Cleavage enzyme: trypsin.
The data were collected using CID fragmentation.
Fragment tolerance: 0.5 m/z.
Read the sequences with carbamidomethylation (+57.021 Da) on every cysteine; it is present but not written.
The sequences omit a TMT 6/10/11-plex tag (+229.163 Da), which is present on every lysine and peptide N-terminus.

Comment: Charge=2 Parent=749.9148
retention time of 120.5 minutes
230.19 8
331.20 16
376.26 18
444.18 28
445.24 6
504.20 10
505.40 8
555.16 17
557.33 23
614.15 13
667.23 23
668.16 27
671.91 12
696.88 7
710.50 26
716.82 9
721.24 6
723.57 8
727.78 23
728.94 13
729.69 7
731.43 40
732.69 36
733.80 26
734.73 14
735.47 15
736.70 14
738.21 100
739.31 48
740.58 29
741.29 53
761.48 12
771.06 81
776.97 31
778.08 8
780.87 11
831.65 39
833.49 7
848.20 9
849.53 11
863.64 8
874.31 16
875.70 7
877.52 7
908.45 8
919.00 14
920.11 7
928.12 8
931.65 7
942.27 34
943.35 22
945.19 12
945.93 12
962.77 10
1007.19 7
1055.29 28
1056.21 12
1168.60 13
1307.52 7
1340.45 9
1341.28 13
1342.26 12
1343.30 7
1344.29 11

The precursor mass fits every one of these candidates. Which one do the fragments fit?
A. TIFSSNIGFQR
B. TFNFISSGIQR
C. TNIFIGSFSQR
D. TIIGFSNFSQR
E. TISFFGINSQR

D
How many b and y ions does each candidate match? 6 for A, 3 for B, 5 for C, 11 for D and 5 for E.

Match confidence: almost certain
Ion assignments:
331.20,b1
444.18,b2
445.24,b2 isotope
557.33,b3
614.15,b4
721.24,y6-NH3
738.21,y6
739.31,y6 isotope
761.48,b5
848.20,b6
942.27,y8
943.35,y8 isotope
1055.29,y9
1056.21,y9 isotope
1168.60,y10
1307.52,b10-NH3